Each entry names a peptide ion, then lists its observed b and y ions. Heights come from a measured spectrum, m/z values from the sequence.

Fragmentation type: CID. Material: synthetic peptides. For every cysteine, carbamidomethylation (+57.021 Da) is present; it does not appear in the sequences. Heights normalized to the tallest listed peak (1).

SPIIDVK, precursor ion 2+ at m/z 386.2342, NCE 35
147.113 [0.07] (y1)
185.092 [0.23] (b2)
246.181 [1.00] (y2)
294.192 [0.31] (y5^2)
298.176 [0.11] (b3)
342.718 [0.38] (y6^2)
361.208 [0.07] (y3)
411.260 [0.05] (b4)
474.292 [0.21] (y4)
526.287 [0.96] (b5)
587.376 [0.46] (y5)
625.356 [0.03] (b6)
684.429 [0.02] (y6)

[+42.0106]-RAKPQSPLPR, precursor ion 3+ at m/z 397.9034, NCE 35
175.119 [0.02] (y1)
199.119 [0.06] (b1)
241.658 [0.11] (y4^2)
248.156 [0.04] (b4^2)
270.156 [0.04] (b2)
272.172 [0.17] (y2)
285.174 [0.03] (y5^2)
355.701 [0.15] (b6^2)
385.256 [0.07] (y3)
460.769 [0.13] (b8^2)
461.777 [0.02] (y8^2)
482.309 [1.00] (y4)
495.304 [0.04] (b4)
497.296 [0.09] (y9^2)
509.296 [0.15] (b9^2)
569.341 [0.46] (y5)
623.362 [0.03] (b5)
697.399 [0.03] (y6)
710.394 [0.02] (b6)
794.452 [0.01] (y7)

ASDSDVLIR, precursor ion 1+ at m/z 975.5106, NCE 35
401.287 [0.03] (y3)
476.162 [0.01] (b5)
500.355 [0.73] (y4)
575.231 [0.03] (b6)
615.382 [0.03] (y5)
688.315 [0.05] (b7)
702.414 [1.00] (y6)
801.399 [0.03] (b8)
817.441 [0.08] (y7)

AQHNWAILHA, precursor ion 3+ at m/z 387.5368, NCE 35
226.106 [0.08] (b4^2)
227.114 [0.20] (y2)
319.146 [0.36] (b5^2)
337.162 [0.12] (b3)
340.198 [0.84] (y3)
354.664 [0.60] (b6^2)
355.703 [0.16] (y6^2)
411.206 [0.08] (b7^2)
451.205 [0.08] (b4)
453.282 [1.00] (y4)
467.748 [0.04] (b8^2)
481.254 [0.12] (y8^2)
524.319 [0.36] (y5)
536.278 [0.12] (b9^2)
545.283 [0.08] (y9^2)
637.284 [0.04] (b5)
708.321 [0.08] (b6)

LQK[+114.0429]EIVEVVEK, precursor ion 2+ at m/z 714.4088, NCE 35
242.150 [0.10] (b2)
276.155 [0.14] (y2)
351.705 [0.01] (y6^2)
363.711 [0.02] (b5^2)
375.224 [0.22] (y3)
413.245 [0.01] (b6^2)
474.292 [0.25] (y4)
477.766 [0.03] (b7^2)
484.288 [0.47] (b3)
527.301 [0.05] (b8^2)
593.838 [1.00] (y9^2)
603.335 [0.38] (y5)
613.330 [0.30] (b4)
641.356 [0.06] (b10^2)
657.867 [0.84] (y10^2)
702.403 [0.51] (y6)
726.414 [0.12] (b5)
815.487 [0.43] (y7)
825.483 [0.20] (b6)
944.530 [0.68] (y8)
954.525 [0.13] (b7)
1053.594 [0.20] (b8)
1152.662 [0.19] (b9)
1186.668 [0.70] (y9)
1281.705 [0.15] (b10)

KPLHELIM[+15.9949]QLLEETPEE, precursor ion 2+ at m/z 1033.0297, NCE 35
374.156 [0.41] (y3)
475.203 [0.17] (y4)
476.298 [0.05] (b4)
489.776 [0.01] (b8^2)
553.805 [0.02] (b9^2)
604.246 [0.04] (y5)
605.341 [0.05] (b5)
610.347 [0.04] (b10^2)
666.889 [0.08] (b11^2)
718.425 [0.07] (b6)
731.410 [0.15] (b12^2)
733.289 [0.07] (y6)
795.932 [0.24] (b13^2)
831.509 [0.21] (b7)
846.373 [0.74] (y7)
863.914 [0.05] (y14^2)
894.982 [0.22] (b15^2)
920.456 [0.05] (y15^2)
959.457 [1.00] (y8)
968.982 [0.13] (y16^2)
978.544 [0.17] (b8)
1087.515 [0.08] (y9)
1106.603 [0.06] (b9)
1219.687 [0.19] (b10)
1234.551 [0.05] (y10)
1332.771 [0.33] (b11)
1347.635 [0.03] (y11)
1460.719 [0.02] (y12)
1461.813 [0.19] (b12)
1589.761 [0.01] (y13)
1590.856 [0.28] (b13)
1691.904 [0.65] (b14)
1726.820 [0.06] (y14)
1788.956 [0.02] (b15)
1839.904 [0.02] (y15)

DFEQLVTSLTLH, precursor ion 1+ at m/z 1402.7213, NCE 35
392.145 [0.01] (b3)
483.293 [0.13] (y4)
520.204 [0.12] (b4)
570.325 [0.33] (y5)
633.288 [0.64] (b5)
671.372 [0.69] (y6)
732.356 [1.00] (b6)
770.441 [0.30] (y7)
833.404 [0.72] (b7)
883.525 [0.19] (y8)
920.436 [0.43] (b8)
1011.583 [0.42] (y9)
1033.520 [0.46] (b9)
1134.568 [0.60] (b10)
1140.626 [0.12] (y10)
1247.652 [0.31] (b11)
1287.694 [0.82] (y11)

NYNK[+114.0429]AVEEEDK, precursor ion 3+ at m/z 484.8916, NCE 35
147.113 [0.02] (y1)
260.616 [0.01] (y4^2)
262.140 [0.10] (y2)
278.114 [0.17] (b2)
317.651 [0.05] (b4^2)
325.137 [0.10] (y5^2)
353.169 [0.22] (b5^2)
374.672 [0.29] (y6^2)
391.182 [0.07] (y3)
392.156 [0.06] (b3)
402.704 [0.55] (b6^2)
410.190 [0.09] (y7^2)
467.225 [0.42] (b7^2)
520.225 [0.33] (y4)
531.259 [0.09] (y8^2)
531.746 [0.11] (b8^2)
588.281 [0.76] (y9^2)
596.267 [0.12] (b9^2)
634.294 [0.06] (b4)
649.268 [1.00] (y5)
653.781 [0.07] (b10^2)
669.812 [0.34] (y10^2)
705.331 [0.26] (b5)
748.336 [0.34] (y6)
804.400 [0.08] (b6)
819.373 [0.08] (y7)

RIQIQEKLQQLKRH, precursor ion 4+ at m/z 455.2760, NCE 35
156.077 [0.16] (y1)
199.629 [0.03] (b3^2)
270.192 [0.13] (b2)
299.515 [0.03] (b7^3)
312.178 [0.10] (y2)
320.200 [0.03] (b5^2)
350.889 [0.10] (y8^3)
379.896 [0.06] (b9^3)
384.722 [0.06] (b6^2)
393.903 [0.03] (y9^3)
398.251 [0.94] (b3)
405.241 [0.06] (y6^2)
422.582 [0.10] (b10^3)
436.590 [0.16] (y10^3)
440.273 [0.48] (y3)
448.769 [0.16] (b7^2)
461.783 [0.13] (y7^2)
474.284 [0.06] (y11^3)
505.311 [0.10] (b8^2)
511.335 [0.58] (b4)
516.970 [0.13] (y12^3)
525.830 [0.94] (y8^2)
553.357 [0.16] (y4)
555.009 [0.55] (b13^3)
569.341 [0.16] (b9^2)
590.352 [1.00] (y9^2)
633.370 [0.10] (b10^2)
639.394 [0.19] (b5)
654.381 [0.13] (y10^2)
681.415 [0.10] (y5)
710.923 [0.13] (y11^2)
753.959 [0.06] (b12^2)
768.436 [0.16] (b6)

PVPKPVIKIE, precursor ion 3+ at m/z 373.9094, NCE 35
148.060 [0.01] (y1)
197.128 [0.13] (b2)
260.168 [0.01] (b5^2)
261.145 [0.02] (y2)
309.702 [0.03] (b6^2)
349.726 [0.12] (y6^2)
389.239 [0.03] (y3)
413.773 [0.02] (y7^2)
422.276 [0.01] (b4)
462.300 [1.00] (y8^2)
486.834 [0.02] (b9^2)
502.324 [0.04] (y4)
511.834 [0.05] (y9^2)
698.445 [0.26] (y6)

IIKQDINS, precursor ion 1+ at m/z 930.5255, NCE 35
355.270 [0.04] (b3)
483.329 [0.32] (b4)
576.262 [0.18] (y5)
598.356 [0.37] (b5)
704.357 [0.68] (y6)
711.440 [1.00] (b6)
817.441 [0.07] (y7)
825.483 [0.50] (b7)

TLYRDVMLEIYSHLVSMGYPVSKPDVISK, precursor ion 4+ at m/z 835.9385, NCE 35
347.229 [0.02] (y3)
374.703 [0.01] (b6^2)
393.740 [0.02] (y7^2)
411.568 [0.03] (y11^3)
437.256 [0.05] (y8^2)
440.223 [0.02] (b7^2)
446.297 [0.10] (y4)
486.790 [0.02] (y9^2)
496.765 [0.03] (b8^2)
503.266 [0.02] (y14^3)
534.303 [0.02] (b4)
535.316 [0.53] (y10^2)
536.289 [0.11] (y15^3)
561.324 [0.04] (y5)
573.983 [0.01] (y16^3)
578.968 [0.01] (b14^3)
616.848 [0.03] (y11^2)
617.829 [0.06] (b10^2)
619.669 [0.08] (y17^3)
645.359 [0.08] (y12^2)
648.680 [0.03] (y18^3)
649.330 [0.07] (b5)
658.377 [0.34] (y6)
684.681 [0.02] (b17^3)
699.360 [0.05] (b11^2)
703.688 [0.12] (b18^3)
710.879 [0.04] (y13^2)
740.729 [0.18] (y20^3)
742.876 [0.06] (b12^2)
748.399 [0.09] (b6)
754.395 [0.29] (y14^2)
758.043 [0.04] (b19^3)
783.743 [0.07] (y21^3)
786.472 [0.13] (y7)
790.394 [0.09] (b20^3)
803.929 [0.35] (y15^2)
811.406 [0.22] (b13^2)
821.438 [0.07] (y22^3)
823.417 [0.03] (b21^3)
852.427 [0.02] (b22^3)
860.471 [0.17] (y16^2)
865.118 [0.03] (y23^3)
867.948 [0.42] (b14^2)
873.504 [0.37] (y8)
879.439 [0.09] (b7)
895.126 [0.05] (b23^3)
898.141 [0.02] (y24^3)
917.482 [0.49] (b15^2)
927.477 [0.07] (b24^3)
929.001 [0.18] (y17^2)
936.483 [0.05] (y25^3)
960.998 [0.23] (b16^2)
965.819 [0.13] (b25^3)
972.572 [0.31] (y9)
988.517 [0.05] (y26^3)
992.523 [0.10] (b8)
998.842 [0.06] (b26^3)
1026.518 [0.13] (b17^2)
1036.536 [0.08] (b27^3)
1042.872 [0.07] (y27^3)
1054.048 [0.25] (y19^2)
1055.029 [1.00] (b18^2)
1065.547 [0.05] (b28^3)
1069.625 [0.46] (y10)
1080.566 [0.02] (y28^3)
1110.590 [0.04] (y20^2)
1121.566 [0.23] (b9)
1136.561 [0.81] (b19^2)
1175.112 [0.04] (y21^2)
1231.654 [0.03] (y22^2)
1232.688 [0.02] (y11)
1234.650 [0.31] (b10)
1278.137 [0.04] (b22^2)
1289.710 [0.03] (y12)
1342.185 [0.01] (b23^2)
1397.713 [0.06] (b11)
1420.750 [0.01] (y13)
1484.745 [0.05] (b12)
1507.782 [0.02] (y14)

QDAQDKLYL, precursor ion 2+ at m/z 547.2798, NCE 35
244.093 [0.06] (b2)
295.165 [0.33] (y2)
315.130 [0.06] (b3)
400.201 [0.06] (b7^2)
408.249 [0.03] (y3)
425.737 [0.09] (y7^2)
443.188 [0.03] (b4)
481.733 [1.00] (b8^2)
483.251 [0.06] (y8^2)
536.344 [0.09] (y4)
558.215 [0.03] (b5)
651.371 [0.12] (y5)
686.310 [0.06] (b6)
779.430 [0.06] (y6)
799.394 [0.33] (b7)
850.467 [0.12] (y7)
962.458 [0.18] (b8)

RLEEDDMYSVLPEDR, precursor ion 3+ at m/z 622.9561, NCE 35
258.624 [0.06] (y4^2)
270.192 [0.01] (b2)
290.146 [0.04] (y2)
315.166 [0.07] (y5^2)
322.156 [0.01] (b5^2)
364.701 [0.01] (y6^2)
379.669 [0.01] (b6^2)
399.235 [0.02] (b3)
408.217 [0.03] (y7^2)
419.188 [0.02] (y3)
489.748 [0.03] (y8^2)
516.241 [1.00] (y4)
526.721 [0.13] (b8^2)
528.278 [0.02] (b4)
555.268 [0.04] (y9^2)
570.237 [0.11] (b9^2)
629.325 [0.12] (y5)
643.305 [0.01] (b5)
676.314 [0.79] (b11^2)
724.840 [0.01] (b12^2)
728.394 [0.10] (y6)
734.817 [0.02] (y12^2)
758.332 [0.04] (b6)
789.361 [0.02] (b13^2)
799.338 [0.01] (y13^2)
815.426 [0.10] (y7)
846.875 [0.06] (b14^2)
855.880 [0.02] (y14^2)
889.372 [0.09] (b7)
978.489 [0.02] (y8)
1052.435 [0.04] (b8)
1139.467 [0.06] (b9)
1238.536 [0.06] (b10)
1351.620 [0.02] (b11)